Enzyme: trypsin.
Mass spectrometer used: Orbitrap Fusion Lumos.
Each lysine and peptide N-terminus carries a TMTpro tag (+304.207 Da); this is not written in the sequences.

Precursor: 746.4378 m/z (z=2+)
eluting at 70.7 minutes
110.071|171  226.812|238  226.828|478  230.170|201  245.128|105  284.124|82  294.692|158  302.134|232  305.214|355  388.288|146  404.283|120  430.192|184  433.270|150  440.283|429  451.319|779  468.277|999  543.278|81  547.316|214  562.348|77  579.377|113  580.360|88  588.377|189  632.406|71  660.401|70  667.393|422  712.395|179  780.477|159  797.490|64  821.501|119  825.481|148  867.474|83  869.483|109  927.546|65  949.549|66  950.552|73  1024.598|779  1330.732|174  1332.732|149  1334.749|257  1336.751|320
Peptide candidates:
1. YPFISEK - almost certain, 99%
Mass error: -1.3 ppm
Backbone bonds with an ion: 6 of 6
Residues the ladder does not order: none
Fragment matches: 468.277 (b1), 1024.598 (y6), 451.319 (y1), 440.283 (a1), 667.393 (y3), 305.214 (intact tag), 547.316 (b2-H2O), 712.395 (b3), 780.477 (y4), 825.481 (b4), 245.128 (internal PF), 580.360 (y2), 562.348 (y2-H2O), 927.546 (y5), 797.490 (a4)